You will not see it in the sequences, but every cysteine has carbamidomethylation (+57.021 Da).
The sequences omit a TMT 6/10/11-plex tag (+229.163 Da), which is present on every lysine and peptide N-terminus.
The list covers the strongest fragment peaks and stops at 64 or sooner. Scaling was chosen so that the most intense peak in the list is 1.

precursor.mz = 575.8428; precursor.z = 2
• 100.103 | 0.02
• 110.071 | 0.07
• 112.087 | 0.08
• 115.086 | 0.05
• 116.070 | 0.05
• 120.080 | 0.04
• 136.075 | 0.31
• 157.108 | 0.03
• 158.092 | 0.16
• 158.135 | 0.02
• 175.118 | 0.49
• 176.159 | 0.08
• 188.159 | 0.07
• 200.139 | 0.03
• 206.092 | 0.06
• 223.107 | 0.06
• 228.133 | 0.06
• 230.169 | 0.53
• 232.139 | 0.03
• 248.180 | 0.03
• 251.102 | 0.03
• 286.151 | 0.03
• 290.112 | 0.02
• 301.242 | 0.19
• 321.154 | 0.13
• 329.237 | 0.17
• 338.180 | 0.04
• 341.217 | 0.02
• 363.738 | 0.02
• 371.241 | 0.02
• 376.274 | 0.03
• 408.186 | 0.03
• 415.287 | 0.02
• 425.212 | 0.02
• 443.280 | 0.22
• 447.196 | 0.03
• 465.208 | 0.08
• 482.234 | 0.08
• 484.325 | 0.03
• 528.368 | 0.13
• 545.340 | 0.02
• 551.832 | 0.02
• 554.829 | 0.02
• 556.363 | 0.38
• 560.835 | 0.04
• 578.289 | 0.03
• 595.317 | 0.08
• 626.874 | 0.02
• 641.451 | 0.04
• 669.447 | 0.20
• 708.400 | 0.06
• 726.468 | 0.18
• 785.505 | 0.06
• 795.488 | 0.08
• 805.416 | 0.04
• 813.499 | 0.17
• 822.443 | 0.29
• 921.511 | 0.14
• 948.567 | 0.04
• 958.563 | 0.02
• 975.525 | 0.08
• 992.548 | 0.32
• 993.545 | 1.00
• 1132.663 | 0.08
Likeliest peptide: VNLIGSYR (99%)
PTMs: only the fixed ones
Calculated monoisotopic mass: 1149.6709 Da
Precursor error: +0.1 ppm
Neutral mass: 1149.671 Da
Residues whose order the peaks leave open: none
Fragment annotation: 175.12 y1; 338.18 y2; 425.21 y3; 482.23 y4; 595.32 y5; 708.40 y6; 822.44 y7; 329.24 b1; 443.28 b2; 556.36 b3; 669.45 b4; 726.47 b5; 813.50 b6; 157.11 y1-H2O; 158.09 y1-NH3; 321.15 y2-NH3; 408.19 y3-NH3; 465.21 y4-NH3; 578.29 y5-NH3; 805.42 y7-NH3; 795.49 b6-H2O; 301.24 a1; 415.29 a2; 528.37 a3; 641.45 a4; 785.51 a6; 200.14 internal NL-CO; 223.11 internal SY-CO; 228.13 internal NL; 251.10 internal SY; 341.22 internal NLI; 112.09 imm. R-NH3; 136.08 imm. Y; 230.17 intact tag

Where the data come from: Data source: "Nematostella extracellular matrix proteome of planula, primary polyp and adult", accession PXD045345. The sample comes from Nematostella vectensis. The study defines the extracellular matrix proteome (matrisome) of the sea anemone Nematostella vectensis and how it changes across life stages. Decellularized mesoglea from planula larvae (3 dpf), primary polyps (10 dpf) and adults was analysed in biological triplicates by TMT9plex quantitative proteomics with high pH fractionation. Sample conditions: material: decellularized mesoglea (extracellular matrix). Proteolysis was carried out with trypsin. Measured on Q Exactive.